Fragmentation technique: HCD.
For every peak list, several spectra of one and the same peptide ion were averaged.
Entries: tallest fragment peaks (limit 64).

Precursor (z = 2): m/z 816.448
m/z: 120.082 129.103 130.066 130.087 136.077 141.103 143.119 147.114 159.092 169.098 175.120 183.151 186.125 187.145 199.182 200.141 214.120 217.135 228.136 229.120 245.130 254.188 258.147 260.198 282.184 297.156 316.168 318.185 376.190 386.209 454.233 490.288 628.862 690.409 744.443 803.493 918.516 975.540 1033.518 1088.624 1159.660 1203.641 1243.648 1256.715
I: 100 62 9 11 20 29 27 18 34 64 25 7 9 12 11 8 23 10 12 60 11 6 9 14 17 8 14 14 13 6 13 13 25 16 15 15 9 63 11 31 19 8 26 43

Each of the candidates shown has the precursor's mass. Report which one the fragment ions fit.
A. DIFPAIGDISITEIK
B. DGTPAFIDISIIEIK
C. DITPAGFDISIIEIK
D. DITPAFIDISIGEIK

A - DIFPAIGDISITEIK.

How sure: 99%
Labelled peaks: 120.082: Imm-F | 129.103: y1-H2O | 130.087: y1-NH3 | 141.103: PA-CO internal | 147.114: y1 | 169.098: PA internal | 217.135: FP-CO internal | 229.120: b2 | 245.130: FP internal | 260.198: y2 | 282.184: PAI internal | 316.168: FPA internal | 376.190: b3 | 454.233: PAIGD internal | 490.288: y4 | 628.862: y12^2+ | 690.409: y6 | 803.493: y7 | 918.516: y8 | 975.540: y9 | 1088.624: y10 | 1159.660: y11 | 1243.648: b12 | 1256.715: y12